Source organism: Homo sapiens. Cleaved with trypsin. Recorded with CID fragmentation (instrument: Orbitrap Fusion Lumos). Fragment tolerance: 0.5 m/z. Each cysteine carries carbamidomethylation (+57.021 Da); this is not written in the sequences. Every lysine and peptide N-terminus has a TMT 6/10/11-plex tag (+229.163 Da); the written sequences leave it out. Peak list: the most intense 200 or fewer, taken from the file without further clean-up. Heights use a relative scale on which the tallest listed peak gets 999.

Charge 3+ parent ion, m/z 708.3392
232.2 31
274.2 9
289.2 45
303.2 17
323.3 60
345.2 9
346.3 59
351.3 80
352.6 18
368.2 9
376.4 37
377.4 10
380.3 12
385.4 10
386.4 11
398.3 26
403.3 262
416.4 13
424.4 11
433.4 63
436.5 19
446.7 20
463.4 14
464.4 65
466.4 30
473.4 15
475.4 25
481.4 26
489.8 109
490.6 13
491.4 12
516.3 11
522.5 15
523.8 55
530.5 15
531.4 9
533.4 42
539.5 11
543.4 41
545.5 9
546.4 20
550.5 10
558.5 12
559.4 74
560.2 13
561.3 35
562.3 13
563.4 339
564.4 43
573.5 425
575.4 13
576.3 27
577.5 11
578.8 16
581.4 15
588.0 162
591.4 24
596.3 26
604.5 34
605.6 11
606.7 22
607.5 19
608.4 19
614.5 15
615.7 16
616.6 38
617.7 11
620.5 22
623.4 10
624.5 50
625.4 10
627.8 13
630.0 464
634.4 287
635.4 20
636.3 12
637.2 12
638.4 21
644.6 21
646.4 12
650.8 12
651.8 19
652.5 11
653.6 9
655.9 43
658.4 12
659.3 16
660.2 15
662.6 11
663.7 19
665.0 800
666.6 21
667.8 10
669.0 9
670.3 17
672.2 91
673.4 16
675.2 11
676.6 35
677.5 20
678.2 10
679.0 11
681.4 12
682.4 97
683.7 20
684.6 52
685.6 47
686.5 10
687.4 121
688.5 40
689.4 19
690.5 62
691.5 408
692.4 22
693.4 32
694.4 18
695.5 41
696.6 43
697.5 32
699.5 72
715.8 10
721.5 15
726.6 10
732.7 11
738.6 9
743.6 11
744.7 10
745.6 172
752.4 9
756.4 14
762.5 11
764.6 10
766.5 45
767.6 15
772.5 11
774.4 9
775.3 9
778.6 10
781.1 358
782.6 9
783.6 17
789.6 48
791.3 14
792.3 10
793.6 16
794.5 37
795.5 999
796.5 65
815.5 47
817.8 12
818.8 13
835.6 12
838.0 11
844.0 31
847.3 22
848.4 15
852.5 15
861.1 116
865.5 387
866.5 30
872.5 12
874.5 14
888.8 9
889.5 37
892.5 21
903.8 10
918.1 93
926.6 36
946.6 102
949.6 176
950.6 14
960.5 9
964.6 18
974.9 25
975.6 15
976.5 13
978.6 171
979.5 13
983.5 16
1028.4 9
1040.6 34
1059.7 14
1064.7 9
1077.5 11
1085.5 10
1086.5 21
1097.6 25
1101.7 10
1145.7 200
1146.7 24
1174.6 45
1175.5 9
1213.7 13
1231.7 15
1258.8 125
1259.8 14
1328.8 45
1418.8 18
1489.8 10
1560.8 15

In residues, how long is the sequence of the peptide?
The peptide is 18 residues long.

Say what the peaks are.
232.2 is y2; 289.2 is y3; 346.3 is y4; 403.3 is y5; 563.4 is y6; 634.4 is y7; 865.5 is y9; 433.4 is y9++; 978.6 is y10; 489.8 is y10++; 1174.6 is y12; 588.0 is y12++; 616.6 is y13++; 1328.8 is y14; 665.0 is y14++; 682.4 is b3; 795.5 is b4; 892.5 is b5; 949.6 is b6; 1145.7 is b8; 573.5 is b8++; 1258.8 is b9; 630.0 is b9++; 745.6 is b11++; 781.1 is b12++; 861.1 is b13++; 889.5 is b14++; 918.1 is b15++; 946.6 is b16++; 687.4 is y8-H2O; 564.4 is y6 isotope; 635.4 is y7 isotope; 796.5 is b4 isotope; 866.5 is y9 isotope; 950.6 is b6 isotope; 979.5 is y10 isotope; 1146.7 is b8 isotope; 1175.5 is y12 isotope; 1259.8 is b9 isotope

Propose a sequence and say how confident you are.
EYCLPGPVLCAACGGGGR
Confidence in the match: 99%

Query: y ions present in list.
y2, y3, y4, y5, y6, y7, y9, y10, y12, y13 and y14.

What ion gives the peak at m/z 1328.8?
Identity of m/z 1328.8: y14 - the last 14 residues (PGPVLCAACGGGGR), charge 1+.